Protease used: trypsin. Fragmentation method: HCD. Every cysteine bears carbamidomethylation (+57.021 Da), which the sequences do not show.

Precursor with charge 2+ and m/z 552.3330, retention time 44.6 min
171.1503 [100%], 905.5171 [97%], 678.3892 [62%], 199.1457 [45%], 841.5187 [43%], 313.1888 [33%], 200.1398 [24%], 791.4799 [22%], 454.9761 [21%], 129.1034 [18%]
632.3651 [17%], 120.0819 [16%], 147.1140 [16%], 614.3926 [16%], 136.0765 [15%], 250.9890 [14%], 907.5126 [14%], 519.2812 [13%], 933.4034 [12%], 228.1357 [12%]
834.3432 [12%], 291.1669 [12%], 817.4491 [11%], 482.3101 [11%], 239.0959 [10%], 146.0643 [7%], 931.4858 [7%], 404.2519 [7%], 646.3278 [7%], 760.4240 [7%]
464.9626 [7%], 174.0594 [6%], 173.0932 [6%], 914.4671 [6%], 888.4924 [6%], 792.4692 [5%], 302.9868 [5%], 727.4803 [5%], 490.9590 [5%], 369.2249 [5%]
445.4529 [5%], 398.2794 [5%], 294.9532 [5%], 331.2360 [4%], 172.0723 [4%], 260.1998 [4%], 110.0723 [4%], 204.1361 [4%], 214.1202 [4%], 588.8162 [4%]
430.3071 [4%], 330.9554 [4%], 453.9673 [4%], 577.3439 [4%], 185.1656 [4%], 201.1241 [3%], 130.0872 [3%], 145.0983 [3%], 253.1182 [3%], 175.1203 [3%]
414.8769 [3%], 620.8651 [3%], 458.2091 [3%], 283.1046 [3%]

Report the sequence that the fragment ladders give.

The precursor appears at m/z 552.3330 with charge 2+; its neutral mass is 1102.651 Da.

Series: y; read from: C-terminus; start: water plus a proton (19.018):
y1 147.1140: +128.0962 = K
y2 260.1998: +113.0858 = L/I
y3 331.2360: +71.0362 = A
y4 430.3071: +99.0711 = V
y5 577.3439: +147.0368 = M(+15.99)
y6 678.3892: +101.0453 = T
y7 791.4799: +113.0907 = L/I
y8 905.5171: +114.0372 = N
Remaining mass between the last y ion and MH+: 198.14 = a gap consistent with V + V

b series | from N-terminus | start H+ (1.007):
b2 199.1457: +198.1384 = a gap consistent with V + V
b3 313.1888: +114.0431 = N

Putting the steps together: <gap 198.1384>NLTM(ox)VALK. This is not a full sequence. Read L as L or I.

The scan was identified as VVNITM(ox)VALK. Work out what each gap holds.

198.1384 = VV (calculated 198.137)
Its calculated mass is 1102.642 Da, and the precursor gives 1102.651.

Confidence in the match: firm
Fragment matches:
- 147.11: y1+
- 260.20: y2+
- 331.24: y3+
- 430.31: y4+
- 577.34: y5+
- 678.39: y6+
- 791.48: y7+
- 905.52: y8+
- 199.15: b2+
- 313.19: b3+
- 129.10: y1-H2O+
- 130.09: y1-NH3+
- 614.39: y6-CH4SO+
- 727.48: y7-CH4SO+
- 841.52: y8-CH4SO+
- 888.49: y8-NH3+
- 171.15: a2+
- 200.14: NI-CO internal
- 214.12: VN internal
- 228.14: NI internal